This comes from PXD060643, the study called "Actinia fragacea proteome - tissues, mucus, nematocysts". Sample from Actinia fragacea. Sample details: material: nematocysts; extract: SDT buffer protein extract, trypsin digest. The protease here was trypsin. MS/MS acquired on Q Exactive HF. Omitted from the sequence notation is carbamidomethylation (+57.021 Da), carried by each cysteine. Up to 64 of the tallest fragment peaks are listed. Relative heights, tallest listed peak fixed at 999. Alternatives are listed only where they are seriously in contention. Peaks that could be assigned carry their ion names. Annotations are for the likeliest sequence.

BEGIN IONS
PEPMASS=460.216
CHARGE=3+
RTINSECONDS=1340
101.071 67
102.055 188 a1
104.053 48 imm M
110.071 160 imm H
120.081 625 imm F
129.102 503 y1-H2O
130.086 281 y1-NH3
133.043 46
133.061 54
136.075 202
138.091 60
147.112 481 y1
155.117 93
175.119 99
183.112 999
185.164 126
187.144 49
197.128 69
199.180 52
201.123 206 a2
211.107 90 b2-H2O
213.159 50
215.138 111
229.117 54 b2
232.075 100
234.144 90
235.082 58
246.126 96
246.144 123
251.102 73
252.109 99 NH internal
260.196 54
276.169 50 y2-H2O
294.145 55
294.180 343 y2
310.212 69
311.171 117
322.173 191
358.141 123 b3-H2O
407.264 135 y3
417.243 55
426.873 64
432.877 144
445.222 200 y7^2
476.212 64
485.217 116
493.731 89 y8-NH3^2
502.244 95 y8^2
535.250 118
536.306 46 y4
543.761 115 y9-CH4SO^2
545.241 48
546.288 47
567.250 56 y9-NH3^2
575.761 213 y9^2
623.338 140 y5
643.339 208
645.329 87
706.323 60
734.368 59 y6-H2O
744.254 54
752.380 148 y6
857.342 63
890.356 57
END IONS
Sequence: EVM[Oxidation]NHESELFK (0.99)
Mods: oxidation on M3
Chemical formula: C59H91N15O21S
Matched intensity: 51%
Cleavages seen: 9 of 10
Measured neutral mass: 1377.626 Da